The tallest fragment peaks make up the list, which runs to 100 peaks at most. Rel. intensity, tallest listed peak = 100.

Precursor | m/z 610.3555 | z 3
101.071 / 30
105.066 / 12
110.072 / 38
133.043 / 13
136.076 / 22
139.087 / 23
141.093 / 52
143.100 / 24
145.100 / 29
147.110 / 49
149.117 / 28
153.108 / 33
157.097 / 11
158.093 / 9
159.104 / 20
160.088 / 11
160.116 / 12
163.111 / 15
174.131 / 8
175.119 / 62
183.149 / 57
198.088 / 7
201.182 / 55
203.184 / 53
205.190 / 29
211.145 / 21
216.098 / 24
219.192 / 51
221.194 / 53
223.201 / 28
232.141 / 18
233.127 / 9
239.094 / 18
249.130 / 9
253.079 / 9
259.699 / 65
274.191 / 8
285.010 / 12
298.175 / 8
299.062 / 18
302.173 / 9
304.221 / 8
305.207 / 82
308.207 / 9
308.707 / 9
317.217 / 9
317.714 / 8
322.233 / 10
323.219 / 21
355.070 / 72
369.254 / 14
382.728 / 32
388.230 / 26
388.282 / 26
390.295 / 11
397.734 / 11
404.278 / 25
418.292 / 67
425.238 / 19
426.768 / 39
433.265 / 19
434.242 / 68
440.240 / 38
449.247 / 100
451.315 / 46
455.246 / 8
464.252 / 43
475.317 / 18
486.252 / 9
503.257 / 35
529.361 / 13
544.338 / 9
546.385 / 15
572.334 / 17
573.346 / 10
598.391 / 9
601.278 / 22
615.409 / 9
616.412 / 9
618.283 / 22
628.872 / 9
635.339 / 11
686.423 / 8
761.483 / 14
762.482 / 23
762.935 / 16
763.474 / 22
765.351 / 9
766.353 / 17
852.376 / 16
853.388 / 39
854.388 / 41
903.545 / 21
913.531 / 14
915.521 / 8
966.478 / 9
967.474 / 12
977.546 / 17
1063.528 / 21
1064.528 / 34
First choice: (itraq8)-K(itraq8)DYQIVLEGR
Confidence in the match: 0.40
Peaks accounted for: 101.071 (immonium Q), 136.076 (immonium Y), 158.093 (y1-17), 175.119 (y1), 232.141 (y2), 369.254 (b1^2+), 426.768 (b2^2+), 572.334 (b4^2+), 573.346 (y5), 628.872 (b5^2+), 686.423 (y6), 977.546 (y8)

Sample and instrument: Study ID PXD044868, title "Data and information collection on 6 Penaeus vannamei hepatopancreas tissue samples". The analysed material came from Penaeus vannamei. The sample: material: hepatopancreas; treatment: white spot syndrome virus infection; time: 12 h post infection. The protease here was trypsin. The peptides were measured on Q Exactive HF.